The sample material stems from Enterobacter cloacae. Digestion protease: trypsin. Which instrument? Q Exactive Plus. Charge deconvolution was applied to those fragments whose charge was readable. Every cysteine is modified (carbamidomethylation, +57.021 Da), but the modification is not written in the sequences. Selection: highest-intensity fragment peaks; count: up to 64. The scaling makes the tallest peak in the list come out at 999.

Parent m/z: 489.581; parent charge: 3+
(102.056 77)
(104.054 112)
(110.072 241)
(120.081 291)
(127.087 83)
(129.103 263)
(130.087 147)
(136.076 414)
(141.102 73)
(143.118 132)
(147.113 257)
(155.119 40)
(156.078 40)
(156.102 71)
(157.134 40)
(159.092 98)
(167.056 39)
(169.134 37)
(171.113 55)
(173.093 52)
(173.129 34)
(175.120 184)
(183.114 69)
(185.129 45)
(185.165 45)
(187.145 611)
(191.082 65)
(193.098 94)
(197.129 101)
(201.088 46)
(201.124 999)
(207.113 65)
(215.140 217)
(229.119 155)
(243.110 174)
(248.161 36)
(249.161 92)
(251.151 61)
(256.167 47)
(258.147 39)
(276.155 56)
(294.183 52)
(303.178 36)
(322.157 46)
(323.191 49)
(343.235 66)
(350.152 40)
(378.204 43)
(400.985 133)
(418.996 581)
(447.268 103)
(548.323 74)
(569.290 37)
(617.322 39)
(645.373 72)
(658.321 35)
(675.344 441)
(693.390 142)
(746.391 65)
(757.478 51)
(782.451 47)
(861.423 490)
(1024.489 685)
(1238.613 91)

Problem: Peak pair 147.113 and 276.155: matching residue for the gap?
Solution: A gap of 129.042 fits glutamate (E), residue mass 129.043.

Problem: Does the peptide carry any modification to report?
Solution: No reportable modification.

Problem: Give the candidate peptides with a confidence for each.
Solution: DITIYWGGREEK
Confidence: confident

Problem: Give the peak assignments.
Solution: 147.113 y1 | 276.155 y2 | 675.344 y6 | 861.423 y7 | 1024.489 y8 | 569.290 y9^2+ | 1238.613 y10 | 229.119 b2 | 129.103 y1-18 | 130.087 y1-17 | 258.147 y2-18 | 658.321 y6-17 | 201.124 a2 | 187.145 internal IT-28 | 197.129 internal IT-18 | 215.140 internal IT | 322.157 internal YW-28 | 350.152 internal YW | 378.204 internal TIY | 102.056 immonium E | 136.076 immonium Y | 159.092 immonium W

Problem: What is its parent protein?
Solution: NAD(P)H-flavin reductase (WP5S18C02_46990, A0A6S5JTA2), residues 133 to 144 (not unique: other genes encoding it, 5).

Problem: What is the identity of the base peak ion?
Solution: The ion observed at m/z 201.124 is a2. It represents the first 2 residues (DI), charge 1+, minus CO.